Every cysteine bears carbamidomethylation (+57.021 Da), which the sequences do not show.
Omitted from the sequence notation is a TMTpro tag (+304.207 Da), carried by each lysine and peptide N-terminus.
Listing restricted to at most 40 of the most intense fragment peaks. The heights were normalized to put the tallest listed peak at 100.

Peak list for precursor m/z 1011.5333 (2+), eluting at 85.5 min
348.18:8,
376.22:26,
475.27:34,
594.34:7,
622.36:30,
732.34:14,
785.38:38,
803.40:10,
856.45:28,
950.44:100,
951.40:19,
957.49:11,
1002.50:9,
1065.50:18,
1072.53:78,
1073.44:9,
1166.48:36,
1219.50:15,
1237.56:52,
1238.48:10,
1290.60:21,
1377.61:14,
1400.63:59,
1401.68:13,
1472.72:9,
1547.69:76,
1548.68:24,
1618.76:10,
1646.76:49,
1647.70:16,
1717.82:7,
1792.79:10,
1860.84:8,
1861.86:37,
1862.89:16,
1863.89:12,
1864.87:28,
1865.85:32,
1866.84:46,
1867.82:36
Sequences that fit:
- AVFYATDFASLQQTR [0.99]
Mods: only the fixed ones
Error: -1.1 ppm
Matched intensity: 79%
Bonds covered: 11 of 14
Species: Streptomyces formicae
Assigned peaks:
348.18:8 (a1),
376.22:26 (b1),
475.27:34 (b2),
594.34:7 (a3),
622.36:30 (b3),
732.34:14 (y6),
785.38:38 (b4),
803.40:10 (y7),
856.45:28 (b5),
950.44:100 (y8),
951.40:19 (y8 iso1),
957.49:11 (b6),
1002.50:9 (p-H2O++),
1065.50:18 (y9),
1072.53:78 (b7),
1073.44:9 (b7 iso1),
1166.48:36 (y10),
1219.50:15 (b8),
1237.56:52 (y11),
1238.48:10 (y11 iso1),
1290.60:21 (b9),
1377.61:14 (b10),
1400.63:59 (y12),
1401.68:13 (y12 iso1),
1472.72:9 (b11-H2O),
1547.69:76 (y13),
1548.68:24 (y13 iso1),
1618.76:10 (b12),
1646.76:49 (y14),
1647.70:16 (y14 iso1),
1717.82:7 (?),
1792.79:10 (?),
1860.84:8 (?),
1861.86:37 (?),
1862.89:16 (?),
1863.89:12 (?),
1864.87:28 (?),
1865.85:32 (?),
1866.84:46 (?),
1867.82:36 (?)

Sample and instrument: Organism: Streptomyces formicae. Proteins were digested with trypsin. Instrument and fragmentation method: Orbitrap Eclipse, CID. Fragment m/z values are accurate only to about 0.5.